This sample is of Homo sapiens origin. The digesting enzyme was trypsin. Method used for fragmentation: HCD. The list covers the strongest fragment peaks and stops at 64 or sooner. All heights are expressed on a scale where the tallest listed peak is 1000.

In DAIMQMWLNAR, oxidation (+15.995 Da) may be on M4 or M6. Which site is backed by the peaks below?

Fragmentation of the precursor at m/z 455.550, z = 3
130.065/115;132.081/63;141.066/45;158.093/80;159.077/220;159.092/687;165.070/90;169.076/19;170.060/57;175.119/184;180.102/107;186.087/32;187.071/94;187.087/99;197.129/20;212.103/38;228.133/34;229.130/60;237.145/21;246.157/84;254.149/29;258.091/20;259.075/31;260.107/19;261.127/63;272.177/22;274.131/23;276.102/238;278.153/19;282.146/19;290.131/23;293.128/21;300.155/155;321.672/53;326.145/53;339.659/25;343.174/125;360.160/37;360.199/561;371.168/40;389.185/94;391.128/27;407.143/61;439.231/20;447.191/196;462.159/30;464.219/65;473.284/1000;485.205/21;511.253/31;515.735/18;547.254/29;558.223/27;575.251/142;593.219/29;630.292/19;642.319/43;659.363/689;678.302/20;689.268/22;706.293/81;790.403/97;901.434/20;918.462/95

Site: M4. Peptide: DAIM(ox)QMWLNAR. A fit to b4 at 447.191, b5 at 575.251 and y6 at 790.403 is obtained with M4 and not with M6.

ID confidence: 90%
Fragment ions: 158.093 y1-NH3 | 159.077 a2 | 159.092 imm(W) | 175.119 y1 | 186.087 int(NA) | 187.071 b2 | 228.133 int(LN) | 229.130 y2-NH3 | 237.145 y4^2 | 246.157 y2 | 260.107 int(QM) | 261.127 int(IM(ox)) | 276.102 int(M(ox)Q) | 282.146 b3-H2O | 300.155 b3 | 321.672 y5-NH3^2 | 343.174 y3-NH3 | 360.199 y3 | 389.185 int(IM(ox)Q) | 407.143 int(M(ox)QM) | 447.191 b4 | 473.284 y4 | 511.253 b5-CH4SO | 547.254 a5 | 558.223 b5-NH3 | 575.251 b5 | 593.219 int(M(ox)QMW) | 659.363 y5 | 689.268 b6-NH3 | 706.293 b6 | 790.403 y6 | 901.434 y7-NH3 | 918.462 y7